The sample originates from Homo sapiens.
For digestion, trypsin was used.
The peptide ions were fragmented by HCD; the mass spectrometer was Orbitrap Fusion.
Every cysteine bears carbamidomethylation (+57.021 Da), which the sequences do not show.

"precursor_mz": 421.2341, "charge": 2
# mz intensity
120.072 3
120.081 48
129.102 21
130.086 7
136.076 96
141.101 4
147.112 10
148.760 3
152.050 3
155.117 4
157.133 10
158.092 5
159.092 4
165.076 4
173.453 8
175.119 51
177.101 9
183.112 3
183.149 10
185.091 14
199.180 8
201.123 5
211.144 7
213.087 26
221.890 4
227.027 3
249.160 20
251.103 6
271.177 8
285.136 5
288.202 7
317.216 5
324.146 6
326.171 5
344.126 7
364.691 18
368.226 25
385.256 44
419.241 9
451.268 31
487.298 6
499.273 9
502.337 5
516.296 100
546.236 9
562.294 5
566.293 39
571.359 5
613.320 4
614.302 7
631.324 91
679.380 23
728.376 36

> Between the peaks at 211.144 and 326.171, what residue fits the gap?
Observed difference: 115.027. Matching residue: aspartate (D). Residue mass: 115.027.

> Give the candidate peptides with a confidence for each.
* LPDMPLR - 99%

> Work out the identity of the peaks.
516.296,y4
631.324,y5
175.119,y1
385.256,y3
728.376,y6
213.087,int. PD
368.226,y3-17
364.691,y6^2
185.091,int. PD-28
183.149,a2
499.273,y4-17
271.177,y2-17
288.202,y2
614.302,y5-17
211.144,b2
344.126,int. PDM
326.171,b3
158.092,y1-17

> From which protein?
Mitochondrial dynamics protein MIEF1 (MIEF1, Q9NQG6), residues 176 to 182.

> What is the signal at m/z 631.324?
The signal at m/z 631.324 is annotated y5: the last 5 residues (DMPLR), charge 1+.

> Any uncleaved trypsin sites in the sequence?
Zero.